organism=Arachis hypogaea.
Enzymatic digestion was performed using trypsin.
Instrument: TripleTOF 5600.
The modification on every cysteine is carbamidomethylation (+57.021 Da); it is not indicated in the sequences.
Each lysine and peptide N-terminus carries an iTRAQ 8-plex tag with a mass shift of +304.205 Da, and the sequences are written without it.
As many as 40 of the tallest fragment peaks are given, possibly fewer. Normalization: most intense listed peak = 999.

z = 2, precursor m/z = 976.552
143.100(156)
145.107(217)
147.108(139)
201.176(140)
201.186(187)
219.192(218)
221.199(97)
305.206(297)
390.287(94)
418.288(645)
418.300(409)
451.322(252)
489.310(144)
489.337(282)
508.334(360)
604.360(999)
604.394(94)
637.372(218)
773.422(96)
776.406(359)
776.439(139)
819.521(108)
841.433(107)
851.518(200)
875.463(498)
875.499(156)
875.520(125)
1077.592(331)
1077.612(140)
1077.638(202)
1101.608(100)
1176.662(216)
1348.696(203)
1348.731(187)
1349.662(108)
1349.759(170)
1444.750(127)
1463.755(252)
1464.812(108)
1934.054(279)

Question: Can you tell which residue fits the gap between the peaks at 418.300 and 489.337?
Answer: The two peaks differ by 71.037; this matches alanine (A), residue mass 71.037.

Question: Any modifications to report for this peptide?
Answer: Yes, it carries deamidation on N3.

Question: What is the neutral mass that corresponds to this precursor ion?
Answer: Multiplying (m/z − 1.00728) by 2 gives a neutral mass of 1951.089 Da.

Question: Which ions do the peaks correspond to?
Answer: 418.300 is b1; 451.322 is y1; 489.337 is b2; 508.334 is y2; 604.360 is b3; 637.372 is y3; 776.406 is b5; 851.518 is y5; 875.463 is b6; 1077.612 is y7; 1176.662 is y8; 1348.731 is y10; 1444.750 is b11; 1463.755 is y11

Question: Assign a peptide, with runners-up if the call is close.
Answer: IAN(+0.98)GDVPETIEGK
Match confidence: confident, 99%